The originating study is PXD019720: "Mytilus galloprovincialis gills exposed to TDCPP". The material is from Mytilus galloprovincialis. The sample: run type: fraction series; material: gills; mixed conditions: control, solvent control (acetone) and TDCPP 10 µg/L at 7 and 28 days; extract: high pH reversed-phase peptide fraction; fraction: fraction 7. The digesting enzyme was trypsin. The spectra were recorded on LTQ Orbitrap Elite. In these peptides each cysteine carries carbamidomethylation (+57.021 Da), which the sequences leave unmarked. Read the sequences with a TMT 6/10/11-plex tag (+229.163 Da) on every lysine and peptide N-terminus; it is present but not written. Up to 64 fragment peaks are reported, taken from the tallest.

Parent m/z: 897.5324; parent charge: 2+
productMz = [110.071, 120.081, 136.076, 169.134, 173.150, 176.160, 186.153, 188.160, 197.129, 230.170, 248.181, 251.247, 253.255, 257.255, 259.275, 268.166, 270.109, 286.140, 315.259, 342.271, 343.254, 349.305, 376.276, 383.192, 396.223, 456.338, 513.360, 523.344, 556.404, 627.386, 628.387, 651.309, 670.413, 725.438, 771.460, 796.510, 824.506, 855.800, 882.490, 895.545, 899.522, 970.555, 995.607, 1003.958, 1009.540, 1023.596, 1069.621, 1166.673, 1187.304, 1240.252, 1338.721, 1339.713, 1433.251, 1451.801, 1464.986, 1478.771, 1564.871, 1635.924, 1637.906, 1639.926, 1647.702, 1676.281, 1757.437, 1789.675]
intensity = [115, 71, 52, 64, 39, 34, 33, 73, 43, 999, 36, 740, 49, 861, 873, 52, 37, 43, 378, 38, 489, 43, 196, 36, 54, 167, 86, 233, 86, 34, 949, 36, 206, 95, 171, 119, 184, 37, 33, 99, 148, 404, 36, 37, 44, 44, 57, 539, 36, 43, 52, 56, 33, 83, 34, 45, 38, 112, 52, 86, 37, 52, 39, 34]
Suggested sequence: IIGDPVAQTFFK
Confidence in the match: 0.99
Close rivals: none close
Modified residues: only the fixed ones
Formula: C80[13C]8H138N16[15N]2O21
Bonds covered: 11 of 11
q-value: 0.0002
From protein: Protocadherin Fat 4 (MGAL_10B040811, A0A8B6CNR6)
Residues: 1997-2008
Measured neutral mass: 1793.050 Da
Order not fixed by the main ion series: none
What each peak is: 120.08 [Imm-F]; 169.13 [int PV-CO]; 197.13 [int PV]; 230.17 [tag ion]; 268.17 [int PVA]; 270.11 [int GDP]; 286.14 [int IGD]; 315.26 [a1]; 343.25 [b1]; 376.28 [y1]; 383.19 [int IGDP]; 396.22 [int PVAQ]; 456.34 [b2]; 513.36 [b3]; 523.34 [y2]; 628.39 [b4]; 670.41 [y3]; 725.44 [b5]; 771.46 [y4]; 796.51 [a6]; 824.51 [b6]; 882.49 [y5-NH3]; 895.55 [b7]; 899.52 [y5]; 970.56 [y6]; 995.61 [a8]; 1023.60 [b8]; 1069.62 [y7]; 1166.67 [y8]; 1338.72 [y10]; 1339.71 [y10 iso1]; 1451.80 [y11]